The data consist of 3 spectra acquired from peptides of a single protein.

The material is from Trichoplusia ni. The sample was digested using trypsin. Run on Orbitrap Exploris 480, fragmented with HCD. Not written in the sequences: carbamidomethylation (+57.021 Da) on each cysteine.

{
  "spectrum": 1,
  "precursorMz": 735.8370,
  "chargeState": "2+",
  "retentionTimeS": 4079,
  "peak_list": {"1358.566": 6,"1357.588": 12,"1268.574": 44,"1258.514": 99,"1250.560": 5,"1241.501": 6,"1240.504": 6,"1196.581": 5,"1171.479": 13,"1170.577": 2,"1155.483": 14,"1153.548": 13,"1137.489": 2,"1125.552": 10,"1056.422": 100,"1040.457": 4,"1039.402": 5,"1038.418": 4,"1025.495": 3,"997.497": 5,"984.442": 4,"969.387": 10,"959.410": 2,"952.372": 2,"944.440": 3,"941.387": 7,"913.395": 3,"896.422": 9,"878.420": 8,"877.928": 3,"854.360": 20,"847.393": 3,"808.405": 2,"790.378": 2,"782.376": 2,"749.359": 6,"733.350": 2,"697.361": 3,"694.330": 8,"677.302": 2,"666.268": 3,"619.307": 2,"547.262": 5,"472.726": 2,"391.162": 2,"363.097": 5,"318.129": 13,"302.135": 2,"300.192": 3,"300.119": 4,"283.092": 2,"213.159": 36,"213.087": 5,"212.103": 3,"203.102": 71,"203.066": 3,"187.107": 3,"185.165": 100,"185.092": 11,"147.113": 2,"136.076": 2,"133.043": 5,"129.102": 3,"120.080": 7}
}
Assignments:
203.102,y2 +PS
318.129,y3 +D
749.359,y6 +RFQ
896.422,y7 +F
1171.479,y9 +DC
1258.514,y10 +S
1357.588,y11 +V
213.159,b2 +IV
300.192,b3 +S
878.420,b7
1025.495,b8 +F
1153.548,b9 +Q
1268.574,b10 +D
185.092,y2-H2O
300.119,y3-H2O
1240.504,y10-H2O
1241.501,y10-NH3
1250.560,b10-H2O
185.165,a2
997.497,a8
1125.552,a9
187.107,int. VS
203.066,int. SD
213.087,int. DP
302.135,int. VSD
363.097,int. SDC
391.162,int. FQD
547.262,int. RFQD
120.080,immonium F
133.043,immonium C(cam)
Top hit: IVSDCFRFQDPS, 0.99

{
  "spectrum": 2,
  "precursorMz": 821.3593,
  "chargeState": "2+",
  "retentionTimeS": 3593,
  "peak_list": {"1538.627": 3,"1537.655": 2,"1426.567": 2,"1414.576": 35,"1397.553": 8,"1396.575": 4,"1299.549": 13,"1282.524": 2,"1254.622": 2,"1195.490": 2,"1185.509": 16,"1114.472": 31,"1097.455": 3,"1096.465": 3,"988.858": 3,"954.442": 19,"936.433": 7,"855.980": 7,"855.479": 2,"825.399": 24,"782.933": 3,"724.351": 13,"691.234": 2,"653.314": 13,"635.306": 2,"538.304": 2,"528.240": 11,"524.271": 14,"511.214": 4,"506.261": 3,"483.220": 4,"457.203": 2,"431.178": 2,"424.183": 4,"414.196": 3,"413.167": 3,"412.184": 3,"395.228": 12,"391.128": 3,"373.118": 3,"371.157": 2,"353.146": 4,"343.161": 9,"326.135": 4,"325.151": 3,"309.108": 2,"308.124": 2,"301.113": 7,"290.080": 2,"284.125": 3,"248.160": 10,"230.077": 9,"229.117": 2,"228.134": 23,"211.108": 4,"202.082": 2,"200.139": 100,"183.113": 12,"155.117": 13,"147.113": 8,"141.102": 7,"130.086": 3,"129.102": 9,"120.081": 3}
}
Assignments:
147.113,y1 +K
248.160,y2 +T
395.228,y3 +F
524.271,y4 +E
653.314,y5 +E
724.351,y6 +A
825.399,y7 +T
954.442,y8 +E
1114.472,y9 +C
1185.509,y10 +A
1299.549,y11 +N
1414.576,y12 +D
228.134,b2 +NI
343.161,b3 +D
457.203,b4 +N
528.240,b5 +A
129.102,y1-H2O
130.086,y1-NH3
506.261,y4-H2O
635.306,y5-H2O
936.433,y8-H2O
1096.465,y9-H2O
1282.524,y11-NH3
1396.575,y12-H2O
1397.553,y12-NH3
211.108,b2-NH3
325.151,b3-H2O
326.135,b3-NH3
511.214,b5-NH3
200.139,a2
202.082,int. DN-CO
229.117,int. ID
230.077,int. DN
290.080,int. CE
301.113,int. DNA
373.118,int. CET-H2O
391.128,int. CET
414.196,int. IDNA
431.178,int. ETAE
120.081,immonium F
Top hit: NIDNACETAEEFTK, 0.99

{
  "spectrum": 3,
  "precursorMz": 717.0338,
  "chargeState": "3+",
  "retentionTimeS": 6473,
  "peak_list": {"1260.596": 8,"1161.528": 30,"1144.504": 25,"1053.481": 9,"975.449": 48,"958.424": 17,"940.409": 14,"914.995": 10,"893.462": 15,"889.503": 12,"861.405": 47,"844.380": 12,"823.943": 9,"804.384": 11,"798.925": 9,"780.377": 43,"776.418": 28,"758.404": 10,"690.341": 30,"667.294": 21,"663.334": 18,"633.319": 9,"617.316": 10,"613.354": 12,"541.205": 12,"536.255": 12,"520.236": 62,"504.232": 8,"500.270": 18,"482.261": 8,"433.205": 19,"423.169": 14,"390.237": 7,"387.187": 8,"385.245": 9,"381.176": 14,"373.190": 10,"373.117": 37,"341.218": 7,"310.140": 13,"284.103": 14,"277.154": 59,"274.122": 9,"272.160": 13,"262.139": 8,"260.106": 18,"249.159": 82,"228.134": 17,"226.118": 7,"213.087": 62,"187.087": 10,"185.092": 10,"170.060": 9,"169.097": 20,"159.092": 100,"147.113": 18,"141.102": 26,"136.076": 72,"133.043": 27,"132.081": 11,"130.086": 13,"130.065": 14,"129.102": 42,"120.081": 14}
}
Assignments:
147.113,y1 +K
262.139,y2 +D
433.205,y4 +GN
520.236,y5 +S
633.319,y6 +I
690.341,y7 +G
804.384,y8 +N
861.405,y9 +G
975.449,y10 +N
1161.528,y11 +W
1260.596,y12 +V
277.154,b2 +LY
390.237,b3 +L
663.334,b6 +DTG
776.418,b7 +L
889.503,b8 +L
129.102,y1-H2O
130.086,y1-NH3
844.380,y9-NH3
958.424,y10-NH3
1144.504,y11-NH3
758.404,b7-H2O
249.159,a2
272.160,int. TGL
385.245,int. TGLL
387.187,int. LDTG
136.076,immonium Y
159.092,immonium W
Top hit: LYLDTGLLVWNGNGISGNDK, 0.99

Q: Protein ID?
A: NTF2-related export protein (LOC113498689, A0A7E5W2T7).

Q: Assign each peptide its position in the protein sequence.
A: NIDNACETAEEFTK (8-21), LYLDTGLLVWNGNGISGNDK (37-56), IVSDCFRFQDPS (124-135).

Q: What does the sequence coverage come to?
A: covered=46; length=135 residues; coverage=34%